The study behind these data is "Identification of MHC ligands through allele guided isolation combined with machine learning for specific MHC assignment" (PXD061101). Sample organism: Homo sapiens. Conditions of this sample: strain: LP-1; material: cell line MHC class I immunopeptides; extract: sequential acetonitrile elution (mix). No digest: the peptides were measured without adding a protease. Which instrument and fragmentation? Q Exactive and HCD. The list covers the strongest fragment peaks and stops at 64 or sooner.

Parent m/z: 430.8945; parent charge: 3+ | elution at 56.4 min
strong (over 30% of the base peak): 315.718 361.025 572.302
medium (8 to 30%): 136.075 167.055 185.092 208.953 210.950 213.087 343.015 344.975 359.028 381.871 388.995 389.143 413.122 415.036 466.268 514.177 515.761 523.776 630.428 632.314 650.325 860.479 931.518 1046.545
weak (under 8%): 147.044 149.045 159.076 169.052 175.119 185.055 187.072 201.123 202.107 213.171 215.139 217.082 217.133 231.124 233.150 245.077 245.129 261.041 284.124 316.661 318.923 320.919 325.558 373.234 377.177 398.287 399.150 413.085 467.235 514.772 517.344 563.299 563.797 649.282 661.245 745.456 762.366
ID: FPDADDIRKTL, 99%
Molecular formula: C57H91N15O19
Backbone bonds with an ion: 8 of 10
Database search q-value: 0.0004
Protein match: Serine/threonine-protein kinase Nek1 (NEK1, Q96PY6)
Protein positions: 497-507
Residues the ladder does not order: R8-K9, T10-L11
Marked peaks:
mz,ion
233.15,y2
517.34,y4
630.43,y5
315.72,y5++
745.46,y6
373.23,y6++
860.48,y7
931.52,y8
466.27,y8++
1046.55,y9
523.78,y9++
572.30,y10++
381.87,y10+++
245.13,b2
661.25,b6
215.14,y2-H2O
514.77,y9-H2O++
563.30,y10-H2O++
217.13,a2
284.12,internal-PDA
398.29,internal-IRK
399.15,internal-PDAD
514.18,internal-PDADD
563.80,y10-H2O++ iso1